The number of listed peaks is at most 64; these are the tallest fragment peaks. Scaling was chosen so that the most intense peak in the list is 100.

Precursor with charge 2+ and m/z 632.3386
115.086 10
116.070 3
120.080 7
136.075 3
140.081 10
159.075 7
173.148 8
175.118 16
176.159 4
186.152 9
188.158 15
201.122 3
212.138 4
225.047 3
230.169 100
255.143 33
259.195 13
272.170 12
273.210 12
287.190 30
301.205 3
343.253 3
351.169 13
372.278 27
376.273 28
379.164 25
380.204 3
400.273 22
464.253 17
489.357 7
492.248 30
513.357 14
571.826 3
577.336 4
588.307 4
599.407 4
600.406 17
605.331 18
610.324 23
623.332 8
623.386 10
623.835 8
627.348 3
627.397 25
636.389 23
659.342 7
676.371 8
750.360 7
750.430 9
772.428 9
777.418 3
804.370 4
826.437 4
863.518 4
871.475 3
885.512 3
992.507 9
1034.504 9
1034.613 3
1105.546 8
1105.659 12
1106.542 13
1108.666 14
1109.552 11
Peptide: (+229.16)-C(+45.99)LIATGGTPR (0.99)
Modifications: a TMT 6/10/11-plex tag on the N-terminus and methylthio (MMTS) blocking on C1 | Monoisotopic mass: 1262.6678 Da | Explained intensity: 42% | Neutral mass: 1262.663 Da
Peaks accounted for: 175.118 = y1 | 230.169 = whole tag | 255.143 = y2-NH3 | 272.170 = y2 | 351.169 = a1 | 379.164 = b1 | 464.253 = a2 | 492.248 = b2 | 577.336 = a3 | 588.307 = y6 | 605.331 = b3 | 623.332 = precursor-H2O++ | 623.835 = precursor-H2O++ isotope | 659.342 = y7 | 676.371 = b4 | 772.428 = y8 | 777.418 = b5 | 885.512 = y9 | 992.507 = b8

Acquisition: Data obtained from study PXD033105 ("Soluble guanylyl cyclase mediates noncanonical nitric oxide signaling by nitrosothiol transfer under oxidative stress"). The study's record names Mus musculus and Rattus norvegicus. Proteins digested with trypsin, TMT 10-plex labelled, pooled, high-pH RP fractionated; biotinylated (formerly S-nitrosated) peptides enriched by avidin affinity; nano-LC C18 on Orbitrap, data-dependent CID MS/MS. Proteolysis: trypsin. The peptides were measured on Q Exactive HF.